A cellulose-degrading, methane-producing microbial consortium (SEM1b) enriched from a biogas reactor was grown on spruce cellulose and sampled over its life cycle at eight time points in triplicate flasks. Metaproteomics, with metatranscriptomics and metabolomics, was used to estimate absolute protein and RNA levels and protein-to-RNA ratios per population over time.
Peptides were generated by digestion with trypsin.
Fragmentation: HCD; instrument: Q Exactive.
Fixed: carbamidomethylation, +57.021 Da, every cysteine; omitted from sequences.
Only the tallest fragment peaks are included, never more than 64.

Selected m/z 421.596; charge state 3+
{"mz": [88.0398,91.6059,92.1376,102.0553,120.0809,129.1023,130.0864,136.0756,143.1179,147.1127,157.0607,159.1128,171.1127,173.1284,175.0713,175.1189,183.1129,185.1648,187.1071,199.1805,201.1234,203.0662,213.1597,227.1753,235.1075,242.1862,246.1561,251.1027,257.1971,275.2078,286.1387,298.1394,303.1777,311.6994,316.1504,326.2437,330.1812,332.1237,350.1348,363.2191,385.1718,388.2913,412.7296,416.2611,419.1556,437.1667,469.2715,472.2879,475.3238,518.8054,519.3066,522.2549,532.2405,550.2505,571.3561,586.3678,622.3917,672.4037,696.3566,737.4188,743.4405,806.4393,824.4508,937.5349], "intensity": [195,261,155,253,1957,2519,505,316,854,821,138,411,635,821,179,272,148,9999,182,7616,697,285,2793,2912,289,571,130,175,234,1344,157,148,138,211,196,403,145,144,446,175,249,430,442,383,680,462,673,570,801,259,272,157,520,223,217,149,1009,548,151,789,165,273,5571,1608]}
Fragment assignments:
  88.04 imm. D
  120.08 imm. F
  129.10 y1-18
  130.09 y1-17
  147.11 y1
  173.13 int. IS-28
  175.07 int. SD-28
  183.11 int. IS-18
  185.16 int. LV-28
  199.18 a2
  201.12 int. IS
  203.07 int. SD
  213.16 int. LV
  227.18 b2
  235.11 int. FS
  242.19 int. LK
  257.20 y2-18
  275.21 y2
  298.14 int. ISD-18
  311.70 y5^2+
  316.15 int. ISD
  326.24 b3
  332.12 int. SDF-18
  350.13 int. SDF
  388.29 y3
  412.73 y7^2+
  437.17 int. SDFS
  469.27 y8^2+
  475.32 y4
  518.81 y9^2+
  519.31 y9^2+ M+1
  622.39 y5
  737.42 y6
  806.44 y7-18
  824.45 y7
  937.53 y8
Candidates, best first:
* LLVISDFSLKK [firm]
Molecular formula: C60H103N13O16
Explained intensity: 85%
Backbone bonds with an ion: 9 of 10
Source protein: ATPase AAA-type core domain-containing protein (Cthe_2132, A3DHA8)
Location: 214-224
Organism: Acetivibrio thermocellus
Measured neutral mass: 1261.766 Da
Order not fixed by the main ion series: none